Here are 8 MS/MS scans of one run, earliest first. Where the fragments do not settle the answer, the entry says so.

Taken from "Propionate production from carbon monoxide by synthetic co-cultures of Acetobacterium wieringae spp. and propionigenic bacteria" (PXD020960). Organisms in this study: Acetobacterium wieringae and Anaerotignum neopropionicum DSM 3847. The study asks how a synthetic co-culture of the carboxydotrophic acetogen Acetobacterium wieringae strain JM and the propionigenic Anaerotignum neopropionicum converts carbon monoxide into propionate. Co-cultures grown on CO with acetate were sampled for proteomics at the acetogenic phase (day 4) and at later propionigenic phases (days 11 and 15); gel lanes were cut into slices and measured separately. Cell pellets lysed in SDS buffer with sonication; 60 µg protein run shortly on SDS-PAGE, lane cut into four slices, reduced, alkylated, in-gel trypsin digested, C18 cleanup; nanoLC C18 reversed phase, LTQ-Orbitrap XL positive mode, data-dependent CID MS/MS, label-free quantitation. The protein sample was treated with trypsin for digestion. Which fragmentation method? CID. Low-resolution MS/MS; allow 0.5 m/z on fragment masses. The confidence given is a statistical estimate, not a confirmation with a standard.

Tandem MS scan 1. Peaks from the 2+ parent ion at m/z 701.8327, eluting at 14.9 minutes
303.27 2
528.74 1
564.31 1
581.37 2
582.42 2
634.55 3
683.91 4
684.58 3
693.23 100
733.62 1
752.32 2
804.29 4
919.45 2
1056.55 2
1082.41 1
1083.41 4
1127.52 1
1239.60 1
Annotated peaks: no assignments
Peptide: unidentified

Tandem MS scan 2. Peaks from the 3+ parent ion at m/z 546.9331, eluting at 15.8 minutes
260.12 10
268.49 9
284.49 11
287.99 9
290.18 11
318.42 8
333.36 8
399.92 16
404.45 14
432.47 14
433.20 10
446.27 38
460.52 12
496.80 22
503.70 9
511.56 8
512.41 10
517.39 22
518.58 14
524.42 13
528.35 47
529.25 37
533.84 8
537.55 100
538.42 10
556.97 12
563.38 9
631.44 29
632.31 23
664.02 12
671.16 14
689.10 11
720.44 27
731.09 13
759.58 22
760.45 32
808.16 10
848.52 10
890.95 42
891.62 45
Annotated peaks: no assignments
Peptide: unassigned

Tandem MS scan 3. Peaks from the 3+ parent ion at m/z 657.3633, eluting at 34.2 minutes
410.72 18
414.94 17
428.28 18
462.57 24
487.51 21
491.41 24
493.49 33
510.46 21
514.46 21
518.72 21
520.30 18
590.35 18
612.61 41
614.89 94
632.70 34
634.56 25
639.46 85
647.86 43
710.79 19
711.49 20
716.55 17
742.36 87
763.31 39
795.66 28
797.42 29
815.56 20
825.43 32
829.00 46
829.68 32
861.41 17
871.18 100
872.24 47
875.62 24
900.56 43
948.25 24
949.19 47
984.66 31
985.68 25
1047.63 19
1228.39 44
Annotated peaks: 428.28 y8^2, 520.30 y14^3, 614.89 b12^2, 742.36 y7, 815.56 y15^2, 861.41 b17-17^2 or b17-18^2, 900.56 y17^2, 948.25 y18-18^2
Peptide: GLGIAC(cam)HPPVLIPEVGQGR [about even]

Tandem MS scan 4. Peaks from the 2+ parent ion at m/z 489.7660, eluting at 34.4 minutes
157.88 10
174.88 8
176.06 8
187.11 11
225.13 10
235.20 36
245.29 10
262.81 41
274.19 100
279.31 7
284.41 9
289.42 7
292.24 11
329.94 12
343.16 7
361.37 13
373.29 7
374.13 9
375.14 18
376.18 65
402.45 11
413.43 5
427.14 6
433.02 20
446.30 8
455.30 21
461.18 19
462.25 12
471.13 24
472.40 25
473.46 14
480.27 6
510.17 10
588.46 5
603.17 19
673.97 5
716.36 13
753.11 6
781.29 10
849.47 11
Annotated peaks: 174.88 y1, 235.20 a2, 262.81 b2, 274.19 y2, 376.18 b3, 471.13 b4-18, 603.17 y5, 716.36 y6
Peptide: DFLLSEVR [more likely than not]

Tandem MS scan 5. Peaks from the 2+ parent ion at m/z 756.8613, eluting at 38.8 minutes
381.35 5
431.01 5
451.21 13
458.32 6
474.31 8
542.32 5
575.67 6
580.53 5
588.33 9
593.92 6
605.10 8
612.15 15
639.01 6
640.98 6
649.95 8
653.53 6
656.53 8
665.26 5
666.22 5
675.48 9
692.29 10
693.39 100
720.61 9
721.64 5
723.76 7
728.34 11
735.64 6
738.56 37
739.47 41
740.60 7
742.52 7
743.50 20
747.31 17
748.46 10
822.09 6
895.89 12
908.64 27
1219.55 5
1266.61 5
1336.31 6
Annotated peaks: 458.32 b4-18, 588.33 b5-17, 605.10 b5, 908.64 y8, 1219.55 b11
Peptide: C(cam)SNNEPFSALVFK [about even]

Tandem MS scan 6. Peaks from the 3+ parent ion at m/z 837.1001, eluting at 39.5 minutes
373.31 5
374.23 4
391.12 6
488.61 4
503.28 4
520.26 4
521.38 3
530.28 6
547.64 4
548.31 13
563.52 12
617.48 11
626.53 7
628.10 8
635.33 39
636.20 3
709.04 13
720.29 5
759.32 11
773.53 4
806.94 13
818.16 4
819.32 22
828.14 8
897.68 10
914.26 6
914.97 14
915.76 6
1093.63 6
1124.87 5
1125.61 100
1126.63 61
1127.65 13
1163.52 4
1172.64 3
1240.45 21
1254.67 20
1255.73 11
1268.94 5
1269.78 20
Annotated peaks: 520.26 b5-18, 547.64 b10^2, 626.53 y11-18^2, 635.33 y11^2, 709.04 y12^2, 806.94 y14^2, 897.68 b8, 1093.63 b10, 1172.64 y10, 1269.78 y11
Peptide: LAKPQVFIPVFPGTNC(cam)EYDSVK [about even]

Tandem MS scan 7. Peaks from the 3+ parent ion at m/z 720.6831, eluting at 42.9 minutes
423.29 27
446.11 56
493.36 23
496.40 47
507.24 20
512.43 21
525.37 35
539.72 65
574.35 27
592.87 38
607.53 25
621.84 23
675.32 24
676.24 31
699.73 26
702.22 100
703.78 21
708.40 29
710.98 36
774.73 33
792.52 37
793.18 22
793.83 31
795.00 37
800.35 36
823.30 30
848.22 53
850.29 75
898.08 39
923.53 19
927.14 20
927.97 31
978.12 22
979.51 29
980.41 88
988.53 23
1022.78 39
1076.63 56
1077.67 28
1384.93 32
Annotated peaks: no assignments
Peptide: unassigned

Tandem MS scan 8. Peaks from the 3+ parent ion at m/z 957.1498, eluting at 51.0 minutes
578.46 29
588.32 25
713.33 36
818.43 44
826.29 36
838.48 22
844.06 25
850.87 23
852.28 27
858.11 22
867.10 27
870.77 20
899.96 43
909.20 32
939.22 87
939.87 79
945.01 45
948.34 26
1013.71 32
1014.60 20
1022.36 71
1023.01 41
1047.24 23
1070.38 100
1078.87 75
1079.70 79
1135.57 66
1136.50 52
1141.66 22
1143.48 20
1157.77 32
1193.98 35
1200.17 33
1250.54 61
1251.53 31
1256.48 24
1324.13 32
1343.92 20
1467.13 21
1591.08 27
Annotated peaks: 713.33 b7, 826.29 b8, 858.11 y22^3, 909.20 y15^2, 939.22 b9, 1022.36 y17^2, 1078.87 y18^2, 1135.57 y19^2, 1200.17 y20^2, 1250.54 y21^2
Peptide: ALNATEIIINNLEDTYHNGQDLELR [highly likely]
Calculated mass: 2868.4254 Da; Cleavages seen: 8 of 24; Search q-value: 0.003